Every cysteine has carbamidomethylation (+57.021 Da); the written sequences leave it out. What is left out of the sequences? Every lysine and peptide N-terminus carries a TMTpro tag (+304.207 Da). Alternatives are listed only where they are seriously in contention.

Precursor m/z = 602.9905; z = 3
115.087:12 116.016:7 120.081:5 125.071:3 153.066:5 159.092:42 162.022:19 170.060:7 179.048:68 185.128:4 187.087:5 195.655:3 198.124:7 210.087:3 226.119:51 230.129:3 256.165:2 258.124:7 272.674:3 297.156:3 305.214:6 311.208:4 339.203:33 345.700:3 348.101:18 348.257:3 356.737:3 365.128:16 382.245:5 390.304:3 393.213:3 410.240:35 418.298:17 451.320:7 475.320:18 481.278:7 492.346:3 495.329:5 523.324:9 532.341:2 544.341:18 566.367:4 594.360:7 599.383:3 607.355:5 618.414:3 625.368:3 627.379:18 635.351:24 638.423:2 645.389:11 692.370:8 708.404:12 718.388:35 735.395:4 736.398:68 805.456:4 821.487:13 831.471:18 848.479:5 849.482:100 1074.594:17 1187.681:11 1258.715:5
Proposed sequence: LGCTLPQLAIAWC
P(correct): 99%
Modifications: only the fixed ones
Molecular formula: C75[13C]7H132N18[15N]2O21S2
Calculated monoisotopic mass: 1805.9493 Da
Mass error: +0.2 ppm
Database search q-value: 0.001
Protein: Voltage-gated potassium channel subunit beta-2 (Kcnab2, P62483)
Residues: 299-311
Protein's organism: Rattus norvegicus
Cleavage: one end was not made by the enzyme
Order not fixed by the main ion series: P6-Q7, I10-A11
Peaks accounted for:
  179.048 y1 +C
  365.128 y2 +W
  418.298 b1 +L
  475.320 b2 +G
  635.351 b3 +C
  736.398 b4 +T
  849.482 b5 +L
  1074.594 b7 +PQ
  1187.681 b8 +L
  1258.715 b9 +A
  718.388 b4-H2O
  831.471 b5-H2O
  390.304 a1
  607.355 a3
  708.404 a4
  821.487 a5
  185.128 LA internal
  198.124 PQ-CO internal
  226.119 PQ internal
  230.129 AW-CO internal
  256.165 AIA internal
  258.124 AW internal
  339.203 LPQ internal
  410.240 PQLA internal
  523.324 PQLAI internal
  594.360 PQLAIA internal
  159.092 Imm-W
  305.214 whole tag

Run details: Taxon: Rattus norvegicus. Sample details: material: hippocampus; time: young adult (8 weeks old at start); tmt mix: ethanol gavage and water gavage rats; fraction: 18. The peptides come from proteins digested with trypsin. Instrument of acquisition: Q Exactive HF.